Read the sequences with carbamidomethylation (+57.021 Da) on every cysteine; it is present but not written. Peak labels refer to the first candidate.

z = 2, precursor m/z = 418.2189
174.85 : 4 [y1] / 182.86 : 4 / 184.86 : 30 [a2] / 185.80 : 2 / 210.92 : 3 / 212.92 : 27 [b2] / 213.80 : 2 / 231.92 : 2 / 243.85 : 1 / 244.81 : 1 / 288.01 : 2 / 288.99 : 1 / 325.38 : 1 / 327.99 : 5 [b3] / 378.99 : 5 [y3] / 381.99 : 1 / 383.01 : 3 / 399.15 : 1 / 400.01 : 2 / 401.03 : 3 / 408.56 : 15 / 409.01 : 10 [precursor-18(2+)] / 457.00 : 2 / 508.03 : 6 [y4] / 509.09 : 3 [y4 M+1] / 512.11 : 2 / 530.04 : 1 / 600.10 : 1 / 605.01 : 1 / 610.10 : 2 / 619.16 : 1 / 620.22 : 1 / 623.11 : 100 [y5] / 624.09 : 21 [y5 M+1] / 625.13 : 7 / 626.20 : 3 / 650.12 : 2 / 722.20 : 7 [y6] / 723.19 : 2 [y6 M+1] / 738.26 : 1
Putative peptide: IVDEFGR - 98%
Molecular formula: C37H58N10O12 | Calculated monoisotopic mass: 834.4236 Da | Precursor error: -0.4 ppm | Explained intensity: 75% | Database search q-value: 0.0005 | Observed mass: 834.423 Da | Stretches of unproven order: F5-G6

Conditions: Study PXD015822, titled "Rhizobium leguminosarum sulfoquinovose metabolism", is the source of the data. Sample origin: Rhizobium cf. leguminosarum. Conditions of this sample: material: whole cell lysate; treatment: sulfoquinovose. Digestion was done with trypsin. The measurements used LTQ Orbitrap Elite as the mass spectrometer and CID for fragmentation. Fragment m/z values are accurate only to about 0.5.